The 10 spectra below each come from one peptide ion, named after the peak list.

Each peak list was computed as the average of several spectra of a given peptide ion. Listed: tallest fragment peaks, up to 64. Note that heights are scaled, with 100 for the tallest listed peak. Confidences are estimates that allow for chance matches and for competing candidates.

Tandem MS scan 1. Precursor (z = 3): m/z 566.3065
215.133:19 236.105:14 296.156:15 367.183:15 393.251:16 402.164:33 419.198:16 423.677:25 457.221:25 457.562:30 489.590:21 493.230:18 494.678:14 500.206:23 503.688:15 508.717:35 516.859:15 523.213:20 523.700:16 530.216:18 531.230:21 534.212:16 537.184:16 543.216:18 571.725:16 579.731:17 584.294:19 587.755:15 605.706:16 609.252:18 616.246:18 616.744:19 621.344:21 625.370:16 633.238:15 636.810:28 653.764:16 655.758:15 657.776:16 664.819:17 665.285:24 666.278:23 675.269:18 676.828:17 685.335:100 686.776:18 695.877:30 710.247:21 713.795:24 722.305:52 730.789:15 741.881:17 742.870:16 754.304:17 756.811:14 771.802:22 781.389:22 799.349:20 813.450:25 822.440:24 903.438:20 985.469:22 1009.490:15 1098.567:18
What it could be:
1. LTLPSSIGN[Deamidated]GMHLLSR: 0.90
Molecular formula: C73H125N21O23S | Bonds covered: 7 of 15
Matched peaks:
215.133 19 b2
236.105 14 n/a
296.156 15 n/a
367.183 15 n/a
393.251 16 n/a
402.164 33 n/a
419.198 16 n/a
423.677 25 n/a
457.221 25 y13+++
457.562 30 y13+++ iso1
489.590 21 n/a
493.230 18 y9++
494.678 14 n/a
500.206 23 n/a
503.688 15 n/a
508.717 35 n/a
516.859 15 n/a
523.213 20 n/a
523.700 16 n/a
530.216 18 n/a
531.230 21 n/a
534.212 16 n/a
537.184 16 n/a
543.216 18 n/a
571.725 16 n/a
579.731 17 n/a
584.294 19 y11-H2O++
587.755 15 n/a
605.706 16 n/a
609.252 18 n/a
616.246 18 n/a
616.744 19 n/a
621.344 21 n/a
625.370 16 y5
633.238 15 n/a
636.810 28 y12++
653.764 16 n/a
655.758 15 n/a
657.776 16 n/a
664.819 17 n/a
665.285 24 n/a
666.278 23 n/a
675.269 18 n/a
676.828 17 y13-NH3++
685.335 100 y13++
686.776 18 n/a
695.877 30 n/a
710.247 21 n/a
713.795 24 n/a
722.305 52 n/a
730.789 15 n/a
741.881 17 y14++
742.870 16 n/a
754.304 17 n/a
756.811 14 n/a
771.802 22 n/a
781.389 22 n/a
799.349 20 n/a
813.450 25 y7
822.440 24 n/a
903.438 20 n/a
985.469 22 y9
1009.490 15 n/a
1098.567 18 y10

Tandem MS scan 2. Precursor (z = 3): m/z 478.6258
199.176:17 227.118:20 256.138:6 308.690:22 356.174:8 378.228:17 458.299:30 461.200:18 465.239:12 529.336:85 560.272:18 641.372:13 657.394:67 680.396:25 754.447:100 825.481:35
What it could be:
1. LIVPWAPQAAVLR: 0.90
Molecular formula: C69H112N18O15 | Bonds covered: 5 of 12
Matched peaks:
199.176 17 a2
227.118 20 n/a
256.138 6 n/a
308.690 22 n/a
356.174 8 n/a
378.228 17 n/a
458.299 30 y4
461.200 18 n/a
465.239 12 n/a
529.336 85 y5
560.272 18 n/a
641.372 13 n/a
657.394 67 y6
680.396 25 b6
754.447 100 y7
825.481 35 y8

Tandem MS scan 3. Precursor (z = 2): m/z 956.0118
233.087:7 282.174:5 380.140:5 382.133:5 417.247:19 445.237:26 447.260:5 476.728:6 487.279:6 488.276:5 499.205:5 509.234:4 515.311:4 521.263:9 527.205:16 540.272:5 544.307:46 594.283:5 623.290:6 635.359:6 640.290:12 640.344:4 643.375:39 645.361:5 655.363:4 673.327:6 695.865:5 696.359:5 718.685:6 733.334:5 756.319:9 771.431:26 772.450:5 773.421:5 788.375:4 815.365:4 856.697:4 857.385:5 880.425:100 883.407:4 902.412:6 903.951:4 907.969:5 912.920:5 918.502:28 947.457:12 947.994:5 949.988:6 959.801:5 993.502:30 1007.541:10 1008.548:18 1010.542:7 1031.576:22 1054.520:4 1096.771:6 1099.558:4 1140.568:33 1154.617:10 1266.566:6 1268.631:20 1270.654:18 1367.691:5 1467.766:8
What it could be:
1. PALYVVQFIPSTFSWR: 0.99
Molecular formula: C94H135N21O22 | Bonds covered: 7 of 15
Matched peaks:
233.087 7 n/a
282.174 5 b3
380.140 5 n/a
382.133 5 n/a
417.247 19 a4
445.237 26 b4
447.260 5 ALYV internal
476.728 6 n/a
487.279 6 n/a
488.276 5 VQFI internal
499.205 5 n/a
509.234 4 n/a
515.311 4 n/a
521.263 9 n/a
527.205 16 n/a
540.272 5 n/a
544.307 46 b5
594.283 5 n/a
623.290 6 n/a
635.359 6 n/a
640.290 12 n/a
640.344 4 n/a
643.375 39 b6
645.361 5 n/a
655.363 4 n/a
673.327 6 n/a
695.865 5 n/a
696.359 5 n/a
718.685 6 n/a
733.334 5 n/a
756.319 9 n/a
771.431 26 b7
772.450 5 n/a
773.421 5 n/a
788.375 4 n/a
815.365 4 n/a
856.697 4 n/a
857.385 5 n/a
880.425 100 y7
883.407 4 n/a
902.412 6 n/a
903.951 4 n/a
907.969 5 n/a
912.920 5 n/a
918.502 28 b8
947.457 12 n/a
947.994 5 n/a
949.988 6 n/a
959.801 5 n/a
993.502 30 y8
1007.541 10 n/a
1008.548 18 n/a
1010.542 7 n/a
1031.576 22 b9
1054.520 4 n/a
1096.771 6 n/a
1099.558 4 n/a
1140.568 33 y9
1154.617 10 n/a
1266.566 6 n/a
1268.631 20 y10
1270.654 18 n/a
1367.691 5 y11
1467.766 8 n/a

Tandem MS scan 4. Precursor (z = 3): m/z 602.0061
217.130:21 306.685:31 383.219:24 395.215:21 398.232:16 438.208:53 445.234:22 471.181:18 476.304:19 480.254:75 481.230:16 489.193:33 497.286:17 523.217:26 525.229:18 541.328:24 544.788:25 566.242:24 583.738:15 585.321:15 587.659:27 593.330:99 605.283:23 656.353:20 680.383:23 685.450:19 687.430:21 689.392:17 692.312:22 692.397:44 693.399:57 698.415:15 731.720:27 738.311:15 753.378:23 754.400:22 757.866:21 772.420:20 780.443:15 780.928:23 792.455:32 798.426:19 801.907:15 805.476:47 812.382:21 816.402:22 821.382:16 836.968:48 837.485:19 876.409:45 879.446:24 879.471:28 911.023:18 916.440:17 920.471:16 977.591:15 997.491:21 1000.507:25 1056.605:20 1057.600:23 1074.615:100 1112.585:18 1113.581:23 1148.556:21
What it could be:
1. MIDELKPTALVLSFAR: 0.99
Molecular formula: C82H138N20O23S | Bonds covered: 8 of 15
Matched peaks:
217.130 21 a2
306.685 31 n/a
383.219 24 PTAL internal
395.215 21 n/a
398.232 16 KPTA internal
438.208 53 n/a
445.234 22 n/a
471.181 18 b4-H2O
476.304 19 n/a
480.254 75 y4
481.230 16 n/a
489.193 33 b4
497.286 17 n/a
523.217 26 n/a
525.229 18 n/a
541.328 24 n/a
544.788 25 n/a
566.242 24 n/a
583.738 15 n/a
585.321 15 n/a
587.659 27 n/a
593.330 99 y5
605.283 23 n/a
656.353 20 n/a
680.383 23 n/a
685.450 19 n/a
687.430 21 n/a
689.392 17 n/a
692.312 22 n/a
692.397 44 y6
693.399 57 n/a
698.415 15 n/a
731.720 27 n/a
738.311 15 n/a
753.378 23 n/a
754.400 22 n/a
757.866 21 n/a
772.420 20 n/a
780.443 15 y14++
780.928 23 n/a
792.455 32 n/a
798.426 19 n/a
801.907 15 n/a
805.476 47 y7
812.382 21 n/a
816.402 22 n/a
821.382 16 n/a
836.968 48 y15++
837.485 19 n/a
876.409 45 n/a
879.446 24 n/a
879.471 28 n/a
911.023 18 n/a
916.440 17 n/a
920.471 16 n/a
977.591 15 n/a
997.491 21 n/a
1000.507 25 n/a
1056.605 20 y10-H2O
1057.600 23 y10-NH3
1074.615 100 y10
1112.585 18 b10
1113.581 23 b10 iso1
1148.556 21 n/a

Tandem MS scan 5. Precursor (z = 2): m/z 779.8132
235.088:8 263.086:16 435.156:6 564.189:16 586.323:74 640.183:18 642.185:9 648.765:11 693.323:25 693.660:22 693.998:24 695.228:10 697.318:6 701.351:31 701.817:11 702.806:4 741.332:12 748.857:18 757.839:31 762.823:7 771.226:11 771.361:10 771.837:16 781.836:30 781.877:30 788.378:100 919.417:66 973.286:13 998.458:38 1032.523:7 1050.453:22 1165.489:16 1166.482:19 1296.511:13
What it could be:
1. MMMDMMSDPNTVR: 0.99
Molecular formula: C60H103N17O21S5 | Bonds covered: 7 of 12
Matched peaks:
235.088 8 a2
263.086 16 b2
435.156 6 n/a
564.189 16 n/a
586.323 74 y5
640.183 18 b5
642.185 9 n/a
648.765 11 y11++
693.323 25 n/a
693.660 22 n/a
693.998 24 n/a
695.228 10 n/a
697.318 6 n/a
701.351 31 y6
701.817 11 n/a
702.806 4 n/a
741.332 12 n/a
748.857 18 n/a
757.839 31 n/a
762.823 7 n/a
771.226 11 b6
771.361 10 y7-NH3
771.837 16 n/a
781.836 30 n/a
781.877 30 n/a
788.378 100 y7
919.417 66 y8
973.286 13 b8
998.458 38 n/a
1032.523 7 n/a
1050.453 22 y9
1165.489 16 y10
1166.482 19 y10 iso1
1296.511 13 y11

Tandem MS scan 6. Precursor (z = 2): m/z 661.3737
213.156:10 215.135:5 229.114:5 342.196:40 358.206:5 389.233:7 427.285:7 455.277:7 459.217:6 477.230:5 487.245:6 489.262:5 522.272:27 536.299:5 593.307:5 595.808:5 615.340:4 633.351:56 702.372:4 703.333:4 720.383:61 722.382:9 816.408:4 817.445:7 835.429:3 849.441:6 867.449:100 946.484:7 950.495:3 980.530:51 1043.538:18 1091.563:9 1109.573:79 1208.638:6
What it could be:
1. LVEIFSPFLEK: 0.99
Molecular formula: C65H100N12O17 | Bonds covered: 8 of 10
Matched peaks:
213.156 10 b2
215.135 5 n/a
229.114 5 VE internal
342.196 40 b3
358.206 5 PFL internal
389.233 7 y3
427.285 7 a4
455.277 7 b4
459.217 6 n/a
477.230 5 EIFS internal
487.245 6 PFLE internal
489.262 5 VEIF internal
522.272 27 n/a
536.299 5 y4
593.307 5 n/a
595.808 5 n/a
615.340 4 y5-H2O
633.351 56 y5
702.372 4 y6-H2O
703.333 4 n/a
720.383 61 y6
722.382 9 n/a
816.408 4 n/a
817.445 7 n/a
835.429 3 n/a
849.441 6 y7-H2O
867.449 100 y7
946.484 7 n/a
950.495 3 n/a
980.530 51 y8
1043.538 18 n/a
1091.563 9 y9-H2O
1109.573 79 y9
1208.638 6 y10

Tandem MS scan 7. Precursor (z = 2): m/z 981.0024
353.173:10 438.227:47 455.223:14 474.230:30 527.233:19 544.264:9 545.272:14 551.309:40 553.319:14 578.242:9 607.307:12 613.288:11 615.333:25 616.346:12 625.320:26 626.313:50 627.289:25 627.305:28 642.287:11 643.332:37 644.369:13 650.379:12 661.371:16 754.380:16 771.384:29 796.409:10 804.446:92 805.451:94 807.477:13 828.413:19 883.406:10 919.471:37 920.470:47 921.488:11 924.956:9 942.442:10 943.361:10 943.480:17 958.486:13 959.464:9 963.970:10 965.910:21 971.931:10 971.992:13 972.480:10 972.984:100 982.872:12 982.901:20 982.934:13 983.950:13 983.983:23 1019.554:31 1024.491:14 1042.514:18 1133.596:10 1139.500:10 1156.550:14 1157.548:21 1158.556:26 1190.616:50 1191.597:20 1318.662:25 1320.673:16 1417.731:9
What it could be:
1. LGSNTAVQGN[Deamidated]VDPGVLFGSK: 0.99
Molecular formula: C85H137N23O30 | Bonds covered: 10 of 19 | Taxon: Zea mays
Matched peaks:
353.173 10 n/a
438.227 47 y4
455.223 14 b5-H2O
474.230 30 n/a
527.233 19 b6-NH3
544.264 9 b6
545.272 14 n/a
551.309 40 y5
553.319 14 n/a
578.242 9 n/a
607.307 12 n/a
613.288 11 n/a
615.333 25 a7
616.346 12 a7 iso1
625.320 26 b7-H2O
626.313 50 b7-NH3
627.289 25 n/a
627.305 28 n/a
642.287 11 n/a
643.332 37 b7
644.369 13 n/a
650.379 12 y6
661.371 16 n/a
754.380 16 b8-NH3
771.384 29 b8
796.409 10 n/a
804.446 92 y8
805.451 94 y8 iso1
807.477 13 n/a
828.413 19 b9
883.406 10 n/a
919.471 37 y9
920.470 47 n/a
921.488 11 n/a
924.956 9 n/a
942.442 10 n/a
943.361 10 n/a
943.480 17 b10
958.486 13 n/a
959.464 9 n/a
963.970 10 n/a
965.910 21 n/a
971.931 10 n/a
971.992 13 prec-H2O++
972.480 10 prec-NH3++
972.984 100 n/a
982.872 12 n/a
982.901 20 n/a
982.934 13 n/a
983.950 13 n/a
983.983 23 n/a
1019.554 31 n/a
1024.491 14 b11-H2O
1042.514 18 b11
1133.596 10 y11
1139.500 10 b12-H2O
1156.550 14 n/a
1157.548 21 b12
1158.556 26 b12 iso1
1190.616 50 y12
1191.597 20 n/a
1318.662 25 y13
1320.673 16 n/a
1417.731 9 y14

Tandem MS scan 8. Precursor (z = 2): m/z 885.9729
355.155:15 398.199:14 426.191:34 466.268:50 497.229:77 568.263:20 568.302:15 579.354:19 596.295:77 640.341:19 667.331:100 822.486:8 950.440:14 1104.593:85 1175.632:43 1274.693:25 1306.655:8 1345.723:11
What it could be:
1. PEAGAAVAPADLELPPPR: 0.90
Molecular formula: C79H127N21O25 | Bonds covered: 8 of 17
Matched peaks:
355.155 15 b4
398.199 14 a5
426.191 34 b5
466.268 50 y4
497.229 77 b6
568.263 20 n/a
568.302 15 a7
579.354 19 y5
596.295 77 b7
640.341 19 n/a
667.331 100 b8
822.486 8 n/a
950.440 14 b11
1104.593 85 y10
1175.632 43 y11
1274.693 25 y12
1306.655 8 n/a
1345.723 11 y13

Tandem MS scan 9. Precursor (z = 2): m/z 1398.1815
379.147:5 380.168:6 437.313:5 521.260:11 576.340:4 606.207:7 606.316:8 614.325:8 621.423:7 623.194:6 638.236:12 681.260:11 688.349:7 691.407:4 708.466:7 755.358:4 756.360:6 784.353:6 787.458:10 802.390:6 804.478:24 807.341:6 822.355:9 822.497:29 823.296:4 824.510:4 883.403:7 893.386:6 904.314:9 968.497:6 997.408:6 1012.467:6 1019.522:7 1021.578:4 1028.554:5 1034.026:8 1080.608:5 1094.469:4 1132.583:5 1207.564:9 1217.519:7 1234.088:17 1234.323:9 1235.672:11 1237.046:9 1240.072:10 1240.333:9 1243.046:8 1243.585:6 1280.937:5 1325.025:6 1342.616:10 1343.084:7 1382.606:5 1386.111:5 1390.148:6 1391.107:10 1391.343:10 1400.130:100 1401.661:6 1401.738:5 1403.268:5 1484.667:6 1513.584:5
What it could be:
1. PIILALSNPTSQSEC[Carbamidomethyl]TAEQAYTWSK: 0.90
Molecular formula: C122H191N31O42S | Bonds covered: 9 of 24
Matched peaks:
379.147 5 n/a
380.168 6 n/a
437.313 5 b4
521.260 11 y4
576.340 4 n/a
606.207 7 n/a
606.316 8 n/a
614.325 8 n/a
621.423 7 b6
623.194 6 n/a
638.236 12 n/a
681.260 11 n/a
688.349 7 n/a
691.407 4 n/a
708.466 7 b7
755.358 4 y6
756.360 6 n/a
784.353 6 n/a
787.458 10 n/a
802.390 6 n/a
804.478 24 b8-H2O
807.341 6 n/a
822.355 9 n/a
822.497 29 b8
823.296 4 n/a
824.510 4 n/a
883.403 7 y7
893.386 6 n/a
904.314 9 n/a
968.497 6 n/a
997.408 6 n/a
1012.467 6 y8
1019.522 7 n/a
1021.578 4 n/a
1028.554 5 n/a
1034.026 8 n/a
1080.608 5 n/a
1094.469 4 n/a
1132.583 5 n/a
1207.564 9 n/a
1217.519 7 n/a
1234.088 17 n/a
1234.323 9 n/a
1235.672 11 b12
1237.046 9 n/a
1240.072 10 n/a
1240.333 9 n/a
1243.046 8 n/a
1243.585 6 n/a
1280.937 5 n/a
1325.025 6 n/a
1342.616 10 n/a
1343.084 7 n/a
1382.606 5 n/a
1386.111 5 n/a
1390.148 6 n/a
1391.107 10 n/a
1391.343 10 n/a
1400.130 100 n/a
1401.661 6 n/a
1401.738 5 n/a
1403.268 5 n/a
1484.667 6 n/a
1513.584 5 n/a

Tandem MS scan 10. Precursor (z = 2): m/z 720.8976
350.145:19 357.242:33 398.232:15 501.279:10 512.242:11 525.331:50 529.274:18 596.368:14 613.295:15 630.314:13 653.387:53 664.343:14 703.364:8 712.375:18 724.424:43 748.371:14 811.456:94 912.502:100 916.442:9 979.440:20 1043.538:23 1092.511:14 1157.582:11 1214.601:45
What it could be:
1. LLGNMTSAGAPAPLK: 0.99
Molecular formula: C63H109N17O19S | Bonds covered: 11 of 14
Matched peaks:
350.145 19 n/a
357.242 33 y3
398.232 15 b4
501.279 10 a5
512.242 11 b5-NH3
525.331 50 y5
529.274 18 b5
596.368 14 y6
613.295 15 b6-NH3
630.314 13 b6
653.387 53 y7
664.343 14 y14++
703.364 8 n/a
712.375 18 prec-NH3++
724.424 43 y8
748.371 14 n/a
811.456 94 y9
912.502 100 y10
916.442 9 b10
979.440 20 n/a
1043.538 23 y11
1092.511 14 n/a
1157.582 11 y12
1214.601 45 y13

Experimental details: Organism: Zea mays. Spectra were acquired by CID fragmentation.